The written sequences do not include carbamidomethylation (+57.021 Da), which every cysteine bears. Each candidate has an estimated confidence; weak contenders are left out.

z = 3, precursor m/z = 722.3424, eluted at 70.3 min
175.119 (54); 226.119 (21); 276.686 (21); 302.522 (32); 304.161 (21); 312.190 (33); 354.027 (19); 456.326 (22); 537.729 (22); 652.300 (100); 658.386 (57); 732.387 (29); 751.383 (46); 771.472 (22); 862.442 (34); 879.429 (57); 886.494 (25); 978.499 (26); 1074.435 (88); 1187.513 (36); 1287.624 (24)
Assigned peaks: 175.119 y1, 652.300 y5, 751.383 y6, 879.429 y7, 978.499 y8, 1074.435 b9, 537.729 b9^2+, 1187.513 b10
Assignment: YHEELGSEELVQVFESNR [fairly confident]
Chemical formula: C94H141N25O34; Protein match: Clathrin heavy chain (CAUS1442_LOCUS6089, A0A7R9WSL0); Order not shown by the fragments: Y1-E9, F14-N17

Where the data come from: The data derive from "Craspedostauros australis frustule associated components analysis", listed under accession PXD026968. Taxonomy: Craspedostauros australis. Sample conditions: material: frustule (cell wall) extract. The peptides come from proteins digested with trypsin. Run on Q Exactive HF.